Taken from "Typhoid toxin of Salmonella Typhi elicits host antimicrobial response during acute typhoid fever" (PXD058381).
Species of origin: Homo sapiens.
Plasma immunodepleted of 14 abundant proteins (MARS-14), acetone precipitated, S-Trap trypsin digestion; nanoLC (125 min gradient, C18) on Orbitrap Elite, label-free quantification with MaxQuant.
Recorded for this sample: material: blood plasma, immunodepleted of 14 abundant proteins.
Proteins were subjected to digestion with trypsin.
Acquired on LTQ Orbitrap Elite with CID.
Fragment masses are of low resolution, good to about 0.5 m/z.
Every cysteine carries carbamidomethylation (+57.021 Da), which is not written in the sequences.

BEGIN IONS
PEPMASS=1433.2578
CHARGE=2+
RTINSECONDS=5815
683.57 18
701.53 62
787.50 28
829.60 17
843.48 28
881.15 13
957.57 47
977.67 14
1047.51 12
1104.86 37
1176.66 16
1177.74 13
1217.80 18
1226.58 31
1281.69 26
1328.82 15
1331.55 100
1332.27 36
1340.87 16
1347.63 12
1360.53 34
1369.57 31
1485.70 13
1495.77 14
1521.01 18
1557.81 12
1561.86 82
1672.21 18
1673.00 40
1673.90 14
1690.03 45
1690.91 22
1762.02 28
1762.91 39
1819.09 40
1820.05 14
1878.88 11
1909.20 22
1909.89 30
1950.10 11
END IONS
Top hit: GFPIKEDFLEQSEQLFGAKPVSLTGK (99%)
Calculated monoisotopic mass: 2864.4960 Da | Mass error: +1.8 ppm | Explained intensity: 67% | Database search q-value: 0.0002 | Protein match: Alpha-2-antiplasmin (SERPINF2, P08697) | Protein positions: 171-196 | Precursor neutral mass: 2864.501 Da | Residues whose order the peaks leave open: G1-F2, P3-I4, K5-D7, F8-L9, S12-Q14, G17-A18, P20-G25
Fragment assignments:
y7	701.53
y8	829.60
y10	957.57
y11	1104.86
y12	1217.80
y15	1561.86
y16	1690.03
y17	1819.09
y22(2+)	1226.58
y24(2+)	1331.55
b7	787.50
b9	1047.51
b10	1176.66
b15	1762.02
b25(2+)	1360.53
y7-H2O	683.57
y13-NH3	1328.82
y16-NH3	1673.00
b10 M+1	1177.74
y16-NH3 M+1	1673.90
y16 M+1	1690.91
y17 M+1	1820.05